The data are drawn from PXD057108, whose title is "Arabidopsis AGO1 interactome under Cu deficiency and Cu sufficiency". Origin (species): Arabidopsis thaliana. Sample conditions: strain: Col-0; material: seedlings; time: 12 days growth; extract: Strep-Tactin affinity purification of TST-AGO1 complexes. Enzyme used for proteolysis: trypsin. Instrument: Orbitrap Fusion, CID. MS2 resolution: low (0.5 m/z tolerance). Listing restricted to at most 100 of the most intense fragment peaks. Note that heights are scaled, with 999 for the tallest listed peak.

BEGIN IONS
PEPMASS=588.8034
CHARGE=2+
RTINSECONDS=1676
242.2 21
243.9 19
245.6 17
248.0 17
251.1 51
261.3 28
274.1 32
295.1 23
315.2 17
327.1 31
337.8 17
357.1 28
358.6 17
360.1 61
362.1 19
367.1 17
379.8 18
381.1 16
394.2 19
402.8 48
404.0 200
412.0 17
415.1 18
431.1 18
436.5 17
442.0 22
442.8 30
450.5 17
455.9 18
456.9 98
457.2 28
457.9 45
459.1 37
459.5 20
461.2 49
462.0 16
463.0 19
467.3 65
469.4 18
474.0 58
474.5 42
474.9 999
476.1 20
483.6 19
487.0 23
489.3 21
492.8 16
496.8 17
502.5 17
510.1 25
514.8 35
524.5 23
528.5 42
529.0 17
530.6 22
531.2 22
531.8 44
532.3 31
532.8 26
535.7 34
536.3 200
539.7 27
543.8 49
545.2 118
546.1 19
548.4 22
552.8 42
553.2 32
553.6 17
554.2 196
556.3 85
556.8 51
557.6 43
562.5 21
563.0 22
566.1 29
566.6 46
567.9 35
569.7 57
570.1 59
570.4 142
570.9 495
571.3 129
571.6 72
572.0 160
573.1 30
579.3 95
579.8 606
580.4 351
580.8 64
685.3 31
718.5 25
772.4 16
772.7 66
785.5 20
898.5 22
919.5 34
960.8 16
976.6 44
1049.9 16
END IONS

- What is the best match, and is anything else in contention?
  LSGM[+15.9949]SEPVVNK (confidence 99%)

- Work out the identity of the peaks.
  261.3 y2, 474.5 b5-18, 556.3 y5, 579.8 prec-18^2, 718.5 b7, 898.5 b9-18, 919.5 y8, 976.6 y9

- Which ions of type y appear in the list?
  y2, y5, y8 and y9.

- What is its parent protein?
  Mitochondrial import inner membrane translocase subunit TIM44-1 (TIM44-1, Q1PF33), residues 269 to 279 (shared; other genes: 7).